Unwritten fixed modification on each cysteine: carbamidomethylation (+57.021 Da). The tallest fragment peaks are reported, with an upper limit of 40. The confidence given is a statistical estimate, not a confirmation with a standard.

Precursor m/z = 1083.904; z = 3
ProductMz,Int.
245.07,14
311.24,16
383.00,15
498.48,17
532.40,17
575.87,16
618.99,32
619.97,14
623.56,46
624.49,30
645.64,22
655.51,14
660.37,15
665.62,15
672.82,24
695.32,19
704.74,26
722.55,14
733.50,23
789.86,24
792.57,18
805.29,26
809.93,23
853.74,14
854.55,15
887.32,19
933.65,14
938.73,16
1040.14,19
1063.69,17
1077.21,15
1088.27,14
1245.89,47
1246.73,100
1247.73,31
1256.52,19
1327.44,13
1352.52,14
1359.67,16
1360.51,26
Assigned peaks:
- 660.37: y5
- 1245.89: y10
- 623.56: y10++
- 722.55: y12++ +VV
- 1359.67: y24++
- 618.99: b11++
- 311.24: b3-H2O
Ranking:
* KVTGFTNTEEEAVGLTEVVPFLVEDELKR (0.90)
Modified residues: none
Monoisotopic mass: 3248.6816 Da
Backbone bonds with an ion: 5 of 28
Order not shown by the fragments: K1-F5, T6-E11, A12-E17, P20-E24, D25-R29

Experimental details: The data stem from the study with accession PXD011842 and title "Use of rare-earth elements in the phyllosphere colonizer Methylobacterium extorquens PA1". The sample was obtained from Methylorubrum extorquens PA1. Enzymatic digestion was performed using trypsin. Fragmentation by HCD; spectra measured on Orbitrap Fusion. Fragments were measured at unit resolution, so match them within 0.5 m/z.